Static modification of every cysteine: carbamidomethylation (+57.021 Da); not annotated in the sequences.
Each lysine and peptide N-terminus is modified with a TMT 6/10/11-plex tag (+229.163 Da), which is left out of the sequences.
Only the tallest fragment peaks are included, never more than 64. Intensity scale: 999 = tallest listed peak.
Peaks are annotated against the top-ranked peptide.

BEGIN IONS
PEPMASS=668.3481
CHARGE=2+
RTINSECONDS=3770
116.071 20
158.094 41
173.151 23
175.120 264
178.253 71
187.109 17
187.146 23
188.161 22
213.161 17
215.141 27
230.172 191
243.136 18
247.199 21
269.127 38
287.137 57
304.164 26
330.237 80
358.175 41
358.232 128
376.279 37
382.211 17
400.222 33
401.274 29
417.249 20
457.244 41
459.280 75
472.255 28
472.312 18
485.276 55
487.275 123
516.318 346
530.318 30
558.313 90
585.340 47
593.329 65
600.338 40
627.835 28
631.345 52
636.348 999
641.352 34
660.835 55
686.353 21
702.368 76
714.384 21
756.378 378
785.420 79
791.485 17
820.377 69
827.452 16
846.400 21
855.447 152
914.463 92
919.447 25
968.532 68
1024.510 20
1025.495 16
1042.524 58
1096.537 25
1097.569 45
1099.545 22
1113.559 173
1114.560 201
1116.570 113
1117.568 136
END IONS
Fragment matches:
175.120	y1
304.164	y2
417.249	y3
516.318	y4
631.345	y5
358.232	b1
487.275	b2
558.313	b3
820.377	b5
919.447	b6
158.094	y1-NH3
287.137	y2-NH3
400.222	y3-NH3
714.384	y6-CH4SO
785.420	y7-CH4SO
914.463	y8-CH4SO
641.352	b4-CH4SO
756.378	b5-CH4SO
855.447	b6-CH4SO
968.532	b7-CH4SO
1097.569	b8-CH4SO
330.237	a1
459.280	a2
530.318	a3
636.348	p-CH4SO++
230.172	cleaved tag
Interpretation: QEAM(ox)DVLER (99%)
Formula: C52[13C]4H95N14[15N]O20S | Mass error: +8.5 ppm | Explained intensity: 67% | Bond coverage: 8 of 8 | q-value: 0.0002 | From protein: 4Fe-4S ferredoxin iron-sulfur binding domain protein (Dhaf_2122, B8FS20) | Location: 230-238 | Organism: Desulfitobacterium hafniense | Neutral mass: 1334.682 Da

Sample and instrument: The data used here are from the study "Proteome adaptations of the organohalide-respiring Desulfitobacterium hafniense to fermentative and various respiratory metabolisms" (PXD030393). The biological material was derived from Desulfitobacterium hafniense DCB-2. Sample details: strain: DCB-2; material: cells; extract: OFF-Gel peptide fraction; fraction: 01. The protease used was trypsin. Mass spectrometer: Orbitrap Fusion Lumos. Fragmentation method: HCD.